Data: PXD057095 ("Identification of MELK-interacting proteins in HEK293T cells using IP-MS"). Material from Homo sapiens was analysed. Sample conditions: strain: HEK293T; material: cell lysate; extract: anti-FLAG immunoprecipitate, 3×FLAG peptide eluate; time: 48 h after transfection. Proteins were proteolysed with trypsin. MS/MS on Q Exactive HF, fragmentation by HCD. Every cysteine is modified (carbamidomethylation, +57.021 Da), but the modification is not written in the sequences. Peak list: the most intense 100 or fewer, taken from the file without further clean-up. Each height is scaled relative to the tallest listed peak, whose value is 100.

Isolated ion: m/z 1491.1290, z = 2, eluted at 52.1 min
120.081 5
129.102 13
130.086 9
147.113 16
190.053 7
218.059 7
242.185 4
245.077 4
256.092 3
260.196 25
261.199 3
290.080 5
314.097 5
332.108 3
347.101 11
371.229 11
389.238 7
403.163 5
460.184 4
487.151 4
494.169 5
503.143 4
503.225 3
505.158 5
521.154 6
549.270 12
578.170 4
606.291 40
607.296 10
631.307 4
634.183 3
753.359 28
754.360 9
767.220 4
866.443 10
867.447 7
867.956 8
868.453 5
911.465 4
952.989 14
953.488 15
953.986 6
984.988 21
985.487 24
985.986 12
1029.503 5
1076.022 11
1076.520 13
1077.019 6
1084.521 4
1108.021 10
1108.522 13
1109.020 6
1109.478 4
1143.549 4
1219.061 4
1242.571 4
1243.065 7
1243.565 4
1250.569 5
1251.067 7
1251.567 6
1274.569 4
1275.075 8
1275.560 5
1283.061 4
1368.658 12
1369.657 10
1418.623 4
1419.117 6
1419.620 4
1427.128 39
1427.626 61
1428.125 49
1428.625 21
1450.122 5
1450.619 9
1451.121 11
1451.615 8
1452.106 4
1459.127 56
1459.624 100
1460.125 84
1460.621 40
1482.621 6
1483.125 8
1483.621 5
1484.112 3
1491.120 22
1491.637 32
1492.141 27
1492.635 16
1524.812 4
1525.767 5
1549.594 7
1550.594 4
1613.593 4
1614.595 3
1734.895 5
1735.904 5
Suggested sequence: (+42.01)-M(+15.99)EDSMDMDM(+15.99)SPLRPQNYLFGCELK
ID confidence: uncertain
Competing matches: (+42.01)-MEDSM(+15.99)DMDM(+15.99)SPLRPQNYLFGCELK - outside chance; (+42.01)-M(+15.99)EDSMDM(+15.99)DMSPLRPQNYLFGCELK - outside chance
Species: Homo sapiens | Observed mass: 2980.243 Da
Labelled peaks (best match):
- 120.081: Imm-F
- 129.102: y1-H2O+
- 130.086: y1-NH3+
- 147.113: y1+
- 190.053: b1+
- 218.059: internal GC
- 242.185: y2-H2O+
- 245.077: internal ED
- 260.196: y2+
- 261.199: y2+ iso1
- 290.080: internal CE
- 314.097: internal EDS-H2O
- 332.108: internal EDS
- 347.101: internal GCE
- 371.229: y3-H2O+
- 389.238: y3+
- 403.163: internal CEL
- 460.184: internal GCEL
- 494.169: internal FGCE
- 503.143: b4-H2O+
- 503.225: internal PQNY
- 521.154: b4+
- 549.270: y4+
- 606.291: y5+
- 607.296: y5+ iso1
- 634.183: b5-H2O+
- 753.359: y6+
- 754.360: y6+ iso1
- 767.220: b6+
- 866.443: y7+
- 867.447: y7+ iso1
- 867.956: y14++
- 868.453: y14++ iso1
- 911.465: y15++
- 952.989: y16-CH4SO++
- 953.488: y16-CH4SO++ iso1
- 953.986: y16-CH4SO++ iso2
- 984.988: y16++
- 985.487: y16++ iso1
- 985.986: y16++ iso2
- 1029.503: y8+
- 1076.022: y18-CH4SO++
- 1076.520: y18-CH4SO++ iso1
- 1077.019: y18-CH4SO++ iso2
- 1108.021: y18++
- 1108.522: y18++ iso1
- 1109.020: y18++ iso2
- 1143.549: y9+
- 1242.571: y21-CH4SO++
- 1243.065: y21-CH4SO++ iso1
- 1243.565: y21-CH4SO++ iso2
- 1274.569: y21++
- 1275.075: y21++ iso1
- 1368.658: y11+
- 1369.657: y11+ iso1
- 1459.127: parent-CH4SO++
- 1459.624: parent-CH4SO++ iso1
- 1460.125: parent-CH4SO++ iso2
- 1460.621: parent-CH4SO++ iso3
- 1482.621: parent-NH3++
- 1483.125: parent-NH3++ iso1
- 1483.621: parent-NH3++ iso2
- 1484.112: parent-NH3++ iso3
- 1491.120: parent++
- 1549.594: b13-CH4SO+
- 1550.594: b13-CH4SO+ iso1
- 1613.593: b13+
- 1614.595: b13+ iso1
- 1734.895: y14+
- 1735.904: y14+ iso1